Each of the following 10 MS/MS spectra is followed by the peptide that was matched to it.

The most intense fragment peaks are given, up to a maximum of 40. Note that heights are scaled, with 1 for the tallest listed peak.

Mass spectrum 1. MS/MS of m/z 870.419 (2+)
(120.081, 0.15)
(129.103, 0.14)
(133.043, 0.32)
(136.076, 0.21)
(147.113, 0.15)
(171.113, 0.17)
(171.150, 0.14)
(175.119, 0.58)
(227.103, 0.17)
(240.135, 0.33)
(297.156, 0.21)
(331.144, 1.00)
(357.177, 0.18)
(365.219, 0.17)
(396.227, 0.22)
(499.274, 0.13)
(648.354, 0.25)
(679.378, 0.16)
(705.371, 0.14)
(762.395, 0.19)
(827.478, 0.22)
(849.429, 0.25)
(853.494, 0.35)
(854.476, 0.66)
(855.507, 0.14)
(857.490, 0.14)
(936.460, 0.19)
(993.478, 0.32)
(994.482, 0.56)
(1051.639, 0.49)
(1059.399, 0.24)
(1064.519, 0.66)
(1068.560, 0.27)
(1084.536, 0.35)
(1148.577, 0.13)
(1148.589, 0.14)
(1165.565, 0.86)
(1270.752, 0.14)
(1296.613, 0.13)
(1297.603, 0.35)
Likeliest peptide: IGC[Carbamidomethyl]LMTAGSSGGPWFAK (99%)
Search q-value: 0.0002; Protein: V8-like Glu-specific endopeptidase (SRIMR7_10225, A0ABY3YWU0); Protein positions: 334-350; Species: Streptomyces rimosus
Peak annotations: y1 (147.11), y3 (365.22), y5 (648.35), y6 (705.37), y7 (762.40), y8 (849.43), y9 (936.46), y10 (993.48), y11 (1064.52), y12 (1165.57), y13 (1296.61), b2 (171.11), b3 (331.14), y1-H2O (129.10), F immonium (120.08), C(cam) immonium (133.04)

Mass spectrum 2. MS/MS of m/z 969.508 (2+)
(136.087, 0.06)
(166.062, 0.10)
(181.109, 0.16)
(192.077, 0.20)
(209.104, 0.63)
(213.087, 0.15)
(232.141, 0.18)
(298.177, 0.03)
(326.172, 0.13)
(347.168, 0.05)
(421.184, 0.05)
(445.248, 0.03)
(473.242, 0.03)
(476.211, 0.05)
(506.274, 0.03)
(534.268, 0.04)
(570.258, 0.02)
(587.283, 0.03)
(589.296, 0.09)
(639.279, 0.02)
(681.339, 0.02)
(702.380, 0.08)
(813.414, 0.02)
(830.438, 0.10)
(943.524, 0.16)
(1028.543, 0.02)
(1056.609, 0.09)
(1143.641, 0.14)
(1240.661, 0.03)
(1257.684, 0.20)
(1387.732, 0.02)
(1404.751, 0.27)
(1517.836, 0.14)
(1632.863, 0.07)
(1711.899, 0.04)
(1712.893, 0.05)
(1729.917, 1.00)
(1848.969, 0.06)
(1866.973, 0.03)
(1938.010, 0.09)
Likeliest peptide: AHPDIFNSLLQILEDGR (99%)
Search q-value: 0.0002; Protein: ATP-dependent Clp protease ATP-binding subunit ClpC1 (clpC4, A0ABY3Z1N9); Protein positions: 626-642; Species: Streptomyces rimosus
Peak annotations: y2 (232.14), y3 (347.17), y4 (476.21), y5 (589.30), y6 (702.38), y7 (830.44), y8 (943.52), y9 (1056.61), y10 (1143.64), y11 (1257.68), y12 (1404.75), y13 (1517.84), y14 (1632.86), y15 (1729.92), y16 (1866.97), b2 (209.10), b4 (421.18), b5 (534.27), b6 (681.34), y7-NH3 (813.41), y11-NH3 (1240.66), y12-NH3 (1387.73), y15-H2O (1711.90), y15-NH3 (1712.89), y16-H2O (1848.97), a2 (181.11), a5 (506.27), p (1938.01), int PD (213.09), int PDI (326.17), int PDIF (473.24), int PDIFN (587.28)

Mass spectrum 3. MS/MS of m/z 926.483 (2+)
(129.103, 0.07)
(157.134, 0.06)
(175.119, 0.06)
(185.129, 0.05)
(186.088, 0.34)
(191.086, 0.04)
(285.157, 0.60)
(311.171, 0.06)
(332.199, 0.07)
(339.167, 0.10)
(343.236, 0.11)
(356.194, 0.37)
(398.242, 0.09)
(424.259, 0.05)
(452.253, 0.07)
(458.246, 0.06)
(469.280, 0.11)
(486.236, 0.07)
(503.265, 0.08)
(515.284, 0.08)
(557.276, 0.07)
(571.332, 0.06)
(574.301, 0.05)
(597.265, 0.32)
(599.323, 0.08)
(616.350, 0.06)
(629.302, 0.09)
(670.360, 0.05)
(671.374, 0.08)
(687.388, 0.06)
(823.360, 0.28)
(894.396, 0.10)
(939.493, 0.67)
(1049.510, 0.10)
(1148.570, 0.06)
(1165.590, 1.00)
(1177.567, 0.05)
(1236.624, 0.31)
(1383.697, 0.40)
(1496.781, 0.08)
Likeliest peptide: ANVAIFAPEPGNGVGDPVK (98%)
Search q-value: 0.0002; Protein: Signal recognition particle protein (ffh, A0ABY3YXF2); Protein positions: 154-172; Species: Streptomyces rimosus
Peak annotations: y3 (343.24), y5 (515.28), y7 (671.37), y10 (939.49), y12 (1165.59), y13 (1236.62), y14 (1383.70), y15 (1496.78), b2 (186.09), b3 (285.16), b4 (356.19), b5 (469.28), b6 (616.35), b7 (687.39), y1-H2O (129.10), y12-NH3 (1148.57), b4-NH3 (339.17), b5-NH3 (452.25), b6-NH3 (599.32), b7-NH3 (670.36), int AI-CO (157.13), int AI (185.13), int AIF (332.20), int NVAI (398.24)

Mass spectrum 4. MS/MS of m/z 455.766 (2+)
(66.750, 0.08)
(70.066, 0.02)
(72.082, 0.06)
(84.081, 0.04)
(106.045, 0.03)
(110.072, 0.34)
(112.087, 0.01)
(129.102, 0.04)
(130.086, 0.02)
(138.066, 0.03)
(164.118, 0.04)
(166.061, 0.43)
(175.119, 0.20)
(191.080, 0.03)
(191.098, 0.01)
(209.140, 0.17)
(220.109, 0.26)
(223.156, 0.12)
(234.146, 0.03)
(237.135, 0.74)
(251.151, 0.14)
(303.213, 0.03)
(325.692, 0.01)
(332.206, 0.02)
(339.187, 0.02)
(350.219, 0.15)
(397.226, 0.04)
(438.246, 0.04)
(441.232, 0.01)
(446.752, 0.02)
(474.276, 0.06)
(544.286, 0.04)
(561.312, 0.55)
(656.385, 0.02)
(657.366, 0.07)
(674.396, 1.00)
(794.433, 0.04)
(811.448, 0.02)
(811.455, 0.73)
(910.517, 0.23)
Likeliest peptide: VHLSGNKR (99%)
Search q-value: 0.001; Protein: Large ribosomal subunit protein uL13 (rplM, A0ABY3Z3T1); Protein positions: 62-69; Species: Streptomyces rimosus
Peak annotations: y1 (175.12), y2 (303.21), y4 (474.28), y5 (561.31), y6 (674.40), y7 (811.46), b2 (237.14), b3 (350.22), y5-NH3 (544.29), y6-H2O (656.39), y6-NH3 (657.37), y7-NH3 (794.43), y7-H2O 2+ (397.23), b3-H2O (332.21), a2 (209.14), int HL-CO (223.16), int HL (251.15), V immonium (72.08), K-NH3 immonium (84.08), H immonium (110.07), R-NH3 immonium (112.09)

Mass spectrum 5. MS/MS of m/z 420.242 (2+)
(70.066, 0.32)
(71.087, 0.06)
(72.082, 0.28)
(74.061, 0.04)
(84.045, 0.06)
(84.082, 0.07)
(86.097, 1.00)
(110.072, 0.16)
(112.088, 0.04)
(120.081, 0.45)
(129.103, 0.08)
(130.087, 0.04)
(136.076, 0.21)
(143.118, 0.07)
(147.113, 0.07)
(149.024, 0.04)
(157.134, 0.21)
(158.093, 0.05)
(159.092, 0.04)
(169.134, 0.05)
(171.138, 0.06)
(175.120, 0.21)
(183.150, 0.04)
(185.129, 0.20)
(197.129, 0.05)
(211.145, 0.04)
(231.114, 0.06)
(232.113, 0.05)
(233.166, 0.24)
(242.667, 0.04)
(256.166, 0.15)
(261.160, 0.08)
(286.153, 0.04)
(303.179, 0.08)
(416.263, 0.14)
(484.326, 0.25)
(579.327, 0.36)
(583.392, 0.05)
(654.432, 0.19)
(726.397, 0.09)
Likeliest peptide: LFYLAGR (99%)
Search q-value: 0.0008; Protein: DNA ligase (ligA, A0ABY3YZN0); Protein positions: 458-464; Species: Streptomyces rimosus
Peak annotations: y1 (175.12), y3 (303.18), y4 (416.26), y5 (579.33), y6 (726.40), b2 (261.16), y1-NH3 (158.09), y3-NH3 (286.15), a2 (233.17), int LA-CO (157.13), int LA (185.13), L/I immonium (86.10), R-NH3 immonium (112.09), F immonium (120.08), Y immonium (136.08)

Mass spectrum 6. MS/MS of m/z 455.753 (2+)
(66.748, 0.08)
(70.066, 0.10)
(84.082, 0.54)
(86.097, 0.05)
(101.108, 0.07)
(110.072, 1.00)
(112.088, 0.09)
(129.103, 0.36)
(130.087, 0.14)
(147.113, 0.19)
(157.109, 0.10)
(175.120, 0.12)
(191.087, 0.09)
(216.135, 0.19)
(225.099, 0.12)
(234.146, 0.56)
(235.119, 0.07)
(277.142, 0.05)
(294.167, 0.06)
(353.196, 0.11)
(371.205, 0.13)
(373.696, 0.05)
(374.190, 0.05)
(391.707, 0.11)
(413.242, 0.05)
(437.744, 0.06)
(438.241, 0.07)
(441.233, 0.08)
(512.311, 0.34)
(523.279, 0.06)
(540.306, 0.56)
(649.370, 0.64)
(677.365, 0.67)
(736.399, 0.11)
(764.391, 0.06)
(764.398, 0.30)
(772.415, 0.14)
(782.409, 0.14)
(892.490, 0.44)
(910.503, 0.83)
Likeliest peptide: RHFVHSK (99%)
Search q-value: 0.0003
Peak annotations: y1 (147.11), y2 (234.15), y3 (371.21), b2 (294.17), b3 (441.23), b4 (540.31), b5 (677.37), b6 (764.40), y1-H2O (129.10), y1-NH3 (130.09), y2-H2O (216.14), y3-H2O (353.20), b2-NH3 (277.14), b4-NH3 (523.28), b6-H2O 2+ (373.70), b6-NH3 2+ (374.19), a3 (413.24), a4 (512.31), a5 (649.37), a6 (736.40), p (910.50), int HS (225.10), K-NH3 immonium (84.08), K immonium (101.11), H immonium (110.07), R-NH3 immonium (112.09)

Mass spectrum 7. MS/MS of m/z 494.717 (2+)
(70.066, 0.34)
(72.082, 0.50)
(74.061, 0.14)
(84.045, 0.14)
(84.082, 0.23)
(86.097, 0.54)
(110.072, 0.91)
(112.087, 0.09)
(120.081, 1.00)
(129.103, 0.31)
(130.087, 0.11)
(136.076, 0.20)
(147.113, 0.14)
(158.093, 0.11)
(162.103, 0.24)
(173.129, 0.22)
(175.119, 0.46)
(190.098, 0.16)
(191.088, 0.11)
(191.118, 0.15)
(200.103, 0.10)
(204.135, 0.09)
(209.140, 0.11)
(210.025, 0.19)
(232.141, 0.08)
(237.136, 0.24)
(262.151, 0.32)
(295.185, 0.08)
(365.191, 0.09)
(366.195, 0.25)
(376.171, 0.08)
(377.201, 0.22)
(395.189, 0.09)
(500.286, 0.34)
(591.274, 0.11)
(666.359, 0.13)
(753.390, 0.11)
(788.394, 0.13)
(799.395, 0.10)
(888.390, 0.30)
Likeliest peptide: FDTYEEGK (90%)
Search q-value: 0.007; Protein: D,D-dipeptide-binding periplasmic protein DdpA (ddpA1, A0ABY3YYQ5); Protein positions: 238-245; Species: Streptomyces rimosus
Peak annotations: y1 (147.11), y2 (204.14), y1-H2O (129.10), y1-NH3 (130.09), T immonium (74.06), E-H2O immonium (84.05), K-NH3 immonium (84.08), F immonium (120.08), Y immonium (136.08)

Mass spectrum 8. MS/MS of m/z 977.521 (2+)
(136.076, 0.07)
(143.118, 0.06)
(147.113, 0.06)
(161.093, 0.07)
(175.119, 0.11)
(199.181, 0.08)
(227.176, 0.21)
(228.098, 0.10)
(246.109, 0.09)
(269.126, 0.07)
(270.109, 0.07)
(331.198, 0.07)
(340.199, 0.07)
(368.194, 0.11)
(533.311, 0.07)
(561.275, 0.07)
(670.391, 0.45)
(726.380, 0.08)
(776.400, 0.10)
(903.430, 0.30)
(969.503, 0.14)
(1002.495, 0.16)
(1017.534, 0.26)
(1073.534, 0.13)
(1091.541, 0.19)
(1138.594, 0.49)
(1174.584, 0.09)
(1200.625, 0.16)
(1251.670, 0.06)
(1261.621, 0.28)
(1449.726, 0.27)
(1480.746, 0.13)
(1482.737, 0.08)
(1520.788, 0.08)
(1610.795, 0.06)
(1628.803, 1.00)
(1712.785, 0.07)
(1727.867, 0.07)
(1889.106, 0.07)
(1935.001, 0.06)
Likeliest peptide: ILVPGGGVSTAVGGVEGGTGGGR (90%)
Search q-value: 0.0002; Protein: GtrA-like protein (SRIMR7_25270, A0ABY3Z677); Protein positions: 124-146; Species: Streptomyces rimosus
Peak annotations: y1 (175.12), y7 (561.28), y11 (903.43), y12 (1002.50), y13 (1073.53), y14 (1174.58), y15 (1261.62), y20 (1628.80), y21 (1727.87), b2 (227.18), y20-H2O (1610.80), a2 (199.18), int PGGG (269.13), int PGGGV (368.19)

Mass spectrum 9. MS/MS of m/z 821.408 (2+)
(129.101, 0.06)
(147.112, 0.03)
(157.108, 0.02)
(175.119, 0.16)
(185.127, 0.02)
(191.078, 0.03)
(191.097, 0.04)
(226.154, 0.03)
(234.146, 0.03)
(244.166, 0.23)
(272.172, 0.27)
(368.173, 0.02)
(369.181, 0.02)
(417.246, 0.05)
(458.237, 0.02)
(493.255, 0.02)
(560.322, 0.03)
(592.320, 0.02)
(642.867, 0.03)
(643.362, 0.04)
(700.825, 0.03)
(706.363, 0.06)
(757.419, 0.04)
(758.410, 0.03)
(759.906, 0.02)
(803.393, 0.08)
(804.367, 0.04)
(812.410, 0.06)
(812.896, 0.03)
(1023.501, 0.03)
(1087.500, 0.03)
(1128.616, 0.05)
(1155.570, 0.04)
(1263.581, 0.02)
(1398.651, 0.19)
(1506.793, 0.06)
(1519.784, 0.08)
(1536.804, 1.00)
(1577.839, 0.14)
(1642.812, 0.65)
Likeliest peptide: VSDRPEGTVVDQDPK (90%)
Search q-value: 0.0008; Protein: non-specific serine/threonine protein kinase (pknB1, A0ABY3Z2C0); Protein positions: 476-490; Species: Streptomyces rimosus
Peak annotations: y1 (147.11), y2 (244.17), b4 (458.24), b11 (1155.57), b13 (1398.65), y1-H2O (129.10), y2-H2O (226.15), b10-NH3 (1023.50), p-H2O 2+ (812.41), p-NH3 2+ (812.90)

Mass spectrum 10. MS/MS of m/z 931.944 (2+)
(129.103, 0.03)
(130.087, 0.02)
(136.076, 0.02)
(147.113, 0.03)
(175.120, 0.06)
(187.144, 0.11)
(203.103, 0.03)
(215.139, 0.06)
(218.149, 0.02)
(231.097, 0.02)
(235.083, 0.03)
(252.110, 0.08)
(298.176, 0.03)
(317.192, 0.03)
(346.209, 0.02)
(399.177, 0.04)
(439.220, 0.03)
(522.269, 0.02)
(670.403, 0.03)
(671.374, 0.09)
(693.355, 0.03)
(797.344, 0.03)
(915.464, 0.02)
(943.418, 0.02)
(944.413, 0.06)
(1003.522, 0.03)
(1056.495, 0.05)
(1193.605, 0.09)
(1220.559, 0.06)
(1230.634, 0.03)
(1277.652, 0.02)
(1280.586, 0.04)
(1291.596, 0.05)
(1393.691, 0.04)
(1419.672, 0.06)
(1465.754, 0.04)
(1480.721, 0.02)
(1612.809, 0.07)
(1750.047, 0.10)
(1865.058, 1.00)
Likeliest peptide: TLTEGAAYLFNNEYEK (90%)
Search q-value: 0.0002; Protein: Adenosine kinase (adoK, A0ABY3Z800); Protein positions: 184-199; Species: Streptomyces rimosus
Peak annotations: y1 (147.11), y3 (439.22), y7 (943.42), y8 (1056.50), b2 (215.14), y1-H2O (129.10), y1-NH3 (130.09), b3-H2O (298.18), a2 (187.14), Y immonium (136.08)

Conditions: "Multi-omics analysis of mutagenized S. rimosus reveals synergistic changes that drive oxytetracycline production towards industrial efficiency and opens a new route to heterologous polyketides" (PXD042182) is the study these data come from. The specimen is from Streptomyces rimosus subsp. rimosus. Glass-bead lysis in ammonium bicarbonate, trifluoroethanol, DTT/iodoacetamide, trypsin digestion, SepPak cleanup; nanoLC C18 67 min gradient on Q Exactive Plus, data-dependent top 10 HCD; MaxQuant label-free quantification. Digestion protease: trypsin. The peak lists were processed by MaxQuant, which moves fragments of known charge to their 1+ m/z.